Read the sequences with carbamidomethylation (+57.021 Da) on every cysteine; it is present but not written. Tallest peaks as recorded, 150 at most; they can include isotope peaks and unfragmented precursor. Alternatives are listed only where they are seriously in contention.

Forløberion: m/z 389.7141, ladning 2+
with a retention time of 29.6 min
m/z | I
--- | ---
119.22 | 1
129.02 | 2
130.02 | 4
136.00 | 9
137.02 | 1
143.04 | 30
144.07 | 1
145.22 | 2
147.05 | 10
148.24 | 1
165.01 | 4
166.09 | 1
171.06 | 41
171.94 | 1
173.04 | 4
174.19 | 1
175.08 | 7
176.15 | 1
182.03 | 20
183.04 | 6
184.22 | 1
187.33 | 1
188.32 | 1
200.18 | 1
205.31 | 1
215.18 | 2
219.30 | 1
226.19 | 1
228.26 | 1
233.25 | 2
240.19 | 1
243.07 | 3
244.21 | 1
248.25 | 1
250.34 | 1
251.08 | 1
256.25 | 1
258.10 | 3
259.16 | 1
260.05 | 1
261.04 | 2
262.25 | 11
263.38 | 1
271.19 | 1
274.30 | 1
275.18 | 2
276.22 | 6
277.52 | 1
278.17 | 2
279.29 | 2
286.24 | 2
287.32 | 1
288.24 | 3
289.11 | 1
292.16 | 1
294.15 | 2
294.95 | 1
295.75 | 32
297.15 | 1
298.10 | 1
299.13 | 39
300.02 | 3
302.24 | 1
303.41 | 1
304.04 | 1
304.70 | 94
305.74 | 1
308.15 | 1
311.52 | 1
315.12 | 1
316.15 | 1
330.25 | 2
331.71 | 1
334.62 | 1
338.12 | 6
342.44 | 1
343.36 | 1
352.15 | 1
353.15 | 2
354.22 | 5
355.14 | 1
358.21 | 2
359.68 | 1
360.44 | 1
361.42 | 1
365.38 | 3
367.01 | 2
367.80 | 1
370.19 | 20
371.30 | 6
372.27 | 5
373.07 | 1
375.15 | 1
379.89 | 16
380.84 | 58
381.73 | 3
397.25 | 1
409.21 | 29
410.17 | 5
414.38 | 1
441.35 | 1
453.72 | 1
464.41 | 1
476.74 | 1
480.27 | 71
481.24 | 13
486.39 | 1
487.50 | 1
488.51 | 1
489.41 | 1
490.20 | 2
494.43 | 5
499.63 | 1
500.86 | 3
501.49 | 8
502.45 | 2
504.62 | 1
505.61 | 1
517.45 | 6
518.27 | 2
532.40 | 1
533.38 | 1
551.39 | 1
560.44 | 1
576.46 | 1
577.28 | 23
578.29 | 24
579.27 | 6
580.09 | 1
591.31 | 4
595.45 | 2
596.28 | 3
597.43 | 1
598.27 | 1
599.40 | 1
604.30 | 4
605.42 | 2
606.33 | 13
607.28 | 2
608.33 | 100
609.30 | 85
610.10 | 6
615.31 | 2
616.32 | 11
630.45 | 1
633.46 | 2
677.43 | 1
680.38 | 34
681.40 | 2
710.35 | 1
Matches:
* AVQAFSR	almost certain, 99%
Mods: none
Error: +0.4 ppm
Share of listed intensity explained: 53%
Bonds covered: 6 of 6
Neutral mass: 777.414 Da
Order not fixed by the main ion series: none
Peak annotations:
175.08,y1
262.25,y2
409.21,y3
480.27,y4
608.33,y5
304.70,y5++
354.22,y6++
171.06,b2
299.13,b3
370.19,b4
604.30,b6
591.31,y5-NH3
143.04,a2
380.84,prec-H2O++
371.30,b4 13C
410.17,y3 13C
481.24,y4 13C
605.42,b6 13C

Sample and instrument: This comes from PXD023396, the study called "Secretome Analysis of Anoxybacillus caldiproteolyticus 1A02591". The sample originates from Thermaerobacillus caldiproteolyticus. The sample: strain: 1A02591; material: culture supernatant (secretome); medium: casein medium (0.3% casein, 0.2% yeast extract, artificial seawater, pH 7.5); time: 12 h growth at 55°C; extract: TCA/acetone precipitated proteins, trypsin digest; genome: JAEILW000000000. Enzyme used for proteolysis: trypsin. The instrument was LTQ Orbitrap Elite, and the fragmentation method was CID. Fragment masses are of low resolution, good to about 0.5 m/z.